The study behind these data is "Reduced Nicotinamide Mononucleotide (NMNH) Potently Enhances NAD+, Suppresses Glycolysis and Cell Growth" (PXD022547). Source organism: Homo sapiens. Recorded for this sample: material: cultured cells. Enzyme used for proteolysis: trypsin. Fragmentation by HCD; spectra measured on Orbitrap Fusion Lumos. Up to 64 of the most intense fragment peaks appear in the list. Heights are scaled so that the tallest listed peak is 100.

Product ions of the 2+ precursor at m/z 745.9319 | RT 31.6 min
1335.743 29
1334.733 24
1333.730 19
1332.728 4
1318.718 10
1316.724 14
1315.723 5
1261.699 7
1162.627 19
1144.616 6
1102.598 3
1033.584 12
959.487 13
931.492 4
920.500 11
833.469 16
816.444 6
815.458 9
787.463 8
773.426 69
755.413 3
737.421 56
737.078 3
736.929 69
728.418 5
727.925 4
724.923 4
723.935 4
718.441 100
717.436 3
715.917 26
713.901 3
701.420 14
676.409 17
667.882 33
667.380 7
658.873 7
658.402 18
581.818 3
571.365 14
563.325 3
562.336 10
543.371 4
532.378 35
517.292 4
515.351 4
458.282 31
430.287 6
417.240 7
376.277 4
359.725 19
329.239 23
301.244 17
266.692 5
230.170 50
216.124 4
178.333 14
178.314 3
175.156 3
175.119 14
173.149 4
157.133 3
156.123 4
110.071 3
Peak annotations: 175.119 = y1 | 230.170 = whole tag | 417.240 = y3 | 430.287 = a2 | 458.282 = b2 | 517.292 = y8++ | 543.371 = a3 | 571.365 = b3 | 718.441 = b4 | 736.929 = prec-H2O++ | 737.421 = prec-NH3++ | 755.413 = y6-H2O | 773.426 = y6 | 920.500 = y7 | 1033.584 = y8 | 1316.724 = b9
Peptide matches:
1. (+229.16)-DLLFWVALER	fairly confident, 85%
2. none of these	doubtful, 15%
Modifications: a TMT 6/10/11-plex tag on the N-terminus; Molecular formula: C69[13C]4H112N15[15N]O17; Precursor error: -0.2 ppm; Share of listed intensity explained: 49%